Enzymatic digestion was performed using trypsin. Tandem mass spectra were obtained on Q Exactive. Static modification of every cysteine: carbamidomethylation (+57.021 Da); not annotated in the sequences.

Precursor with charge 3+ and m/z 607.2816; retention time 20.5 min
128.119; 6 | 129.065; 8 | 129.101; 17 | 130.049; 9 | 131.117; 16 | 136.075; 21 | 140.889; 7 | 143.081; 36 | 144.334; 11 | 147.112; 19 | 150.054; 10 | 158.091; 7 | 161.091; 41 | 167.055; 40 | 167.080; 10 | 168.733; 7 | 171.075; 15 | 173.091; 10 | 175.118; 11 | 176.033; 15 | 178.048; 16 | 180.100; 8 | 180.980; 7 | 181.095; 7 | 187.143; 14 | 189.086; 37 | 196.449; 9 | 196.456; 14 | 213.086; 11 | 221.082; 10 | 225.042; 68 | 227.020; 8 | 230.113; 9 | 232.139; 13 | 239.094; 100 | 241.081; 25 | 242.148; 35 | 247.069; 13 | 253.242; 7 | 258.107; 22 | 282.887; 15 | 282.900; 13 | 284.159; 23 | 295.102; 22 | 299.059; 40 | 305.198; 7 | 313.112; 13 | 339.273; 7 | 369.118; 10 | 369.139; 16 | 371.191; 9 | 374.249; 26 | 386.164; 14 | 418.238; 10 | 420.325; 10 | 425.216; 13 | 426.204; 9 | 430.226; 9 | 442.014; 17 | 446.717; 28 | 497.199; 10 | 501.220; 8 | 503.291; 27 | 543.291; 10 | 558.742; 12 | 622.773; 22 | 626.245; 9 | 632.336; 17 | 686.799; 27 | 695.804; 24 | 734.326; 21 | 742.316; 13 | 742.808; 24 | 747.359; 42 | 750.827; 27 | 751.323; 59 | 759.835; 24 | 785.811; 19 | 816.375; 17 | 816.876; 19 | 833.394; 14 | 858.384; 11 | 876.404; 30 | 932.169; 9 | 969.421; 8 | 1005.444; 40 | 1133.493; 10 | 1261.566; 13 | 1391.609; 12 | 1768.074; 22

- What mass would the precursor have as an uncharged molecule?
  1818.823 Da, calculated as (m/z − 1.00728) × 3.

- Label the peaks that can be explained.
  - 147.112: y1
- 374.249: y3
- 503.291: y4
- 632.336: y5
- 747.359: y6
- 876.404: y7
- 1005.444: y8
- 1133.493: y9
- 1261.566: y10
- 695.804: y11(2+)
- 759.835: y12(2+)
- 816.375: y13(2+)
- 189.086: b2
- 430.226: b4
- 129.101: y1-18
- 858.384: y7-18
- 558.742: y9-17(2+)
- 622.773: y10-17(2+)
- 686.799: y11-18(2+)
- 750.827: y12-18(2+)
- 751.323: y12-17(2+)
- 171.075: b2-18
- 284.159: b3-18
- 161.091: a2
- 371.191: internal-LQE
- 386.164: internal-QEQ
- 816.876: y13(2+) 13C

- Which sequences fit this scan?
  STLQEQQEEDEEARK (0.99)

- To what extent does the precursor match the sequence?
  By calculation the m/z is 607.2817, which means an error of -0.1 ppm.

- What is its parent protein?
  Myosin heavy chain 10 (MYH10, A0A671UJA6), residues 1360 to 1374.

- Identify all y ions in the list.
  y1, y3, y4, y5, y6, y7, y8, y9, y10, y11, y12 and y13.